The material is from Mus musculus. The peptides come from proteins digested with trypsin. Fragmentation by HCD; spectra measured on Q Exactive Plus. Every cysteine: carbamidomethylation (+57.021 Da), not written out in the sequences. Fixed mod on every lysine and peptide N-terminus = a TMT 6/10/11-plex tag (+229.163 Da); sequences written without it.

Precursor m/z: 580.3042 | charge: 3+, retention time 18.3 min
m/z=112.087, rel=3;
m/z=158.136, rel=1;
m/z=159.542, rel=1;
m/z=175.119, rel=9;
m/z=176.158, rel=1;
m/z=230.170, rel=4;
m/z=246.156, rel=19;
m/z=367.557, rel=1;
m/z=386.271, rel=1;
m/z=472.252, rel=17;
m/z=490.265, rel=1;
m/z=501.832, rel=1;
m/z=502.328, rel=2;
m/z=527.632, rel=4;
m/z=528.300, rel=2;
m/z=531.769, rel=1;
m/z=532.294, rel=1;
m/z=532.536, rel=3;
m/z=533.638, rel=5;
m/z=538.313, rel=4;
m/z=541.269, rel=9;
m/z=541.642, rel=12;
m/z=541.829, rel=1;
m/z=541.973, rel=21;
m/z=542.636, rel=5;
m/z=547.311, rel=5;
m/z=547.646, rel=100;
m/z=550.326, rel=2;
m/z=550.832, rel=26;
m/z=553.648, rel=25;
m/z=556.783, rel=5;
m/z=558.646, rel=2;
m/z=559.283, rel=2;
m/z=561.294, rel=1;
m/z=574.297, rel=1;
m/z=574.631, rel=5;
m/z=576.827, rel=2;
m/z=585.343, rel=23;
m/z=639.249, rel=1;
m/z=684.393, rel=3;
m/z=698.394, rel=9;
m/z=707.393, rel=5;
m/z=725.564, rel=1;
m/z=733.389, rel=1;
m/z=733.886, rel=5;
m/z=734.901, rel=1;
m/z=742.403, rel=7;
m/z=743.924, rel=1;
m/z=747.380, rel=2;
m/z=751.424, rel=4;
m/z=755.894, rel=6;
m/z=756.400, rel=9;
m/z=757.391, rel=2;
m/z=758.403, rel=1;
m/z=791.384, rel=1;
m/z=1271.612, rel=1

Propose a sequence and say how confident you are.
* RQGKGDS[Phospho]PEAR (prob. 0.99)

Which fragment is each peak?
m/z 175.119: y1
m/z 246.156: y2
m/z 472.252: y4
m/z 639.249: y5
m/z 386.271: b1
m/z 550.832: b6^2+
m/z 747.380: b9^2+
m/z 541.269: y5-98
m/z 541.829: b6-18^2+
m/z 585.343: b7-98^2+
m/z 698.394: b9-98^2+
m/z 547.646: prec-98^3+
m/z 574.297: prec-18^3+
m/z 574.631: prec-17^3+
m/z 112.087: immonium R-17
m/z 230.170: intact tag

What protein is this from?
Vinculin (Vcl, Q64727), residues 450 to 460.

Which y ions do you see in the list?
y1, y2, y4 and y5.

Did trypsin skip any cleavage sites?
No cut occurred after R1 and K4, so the count is 2.

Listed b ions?
b1, b6 and b9.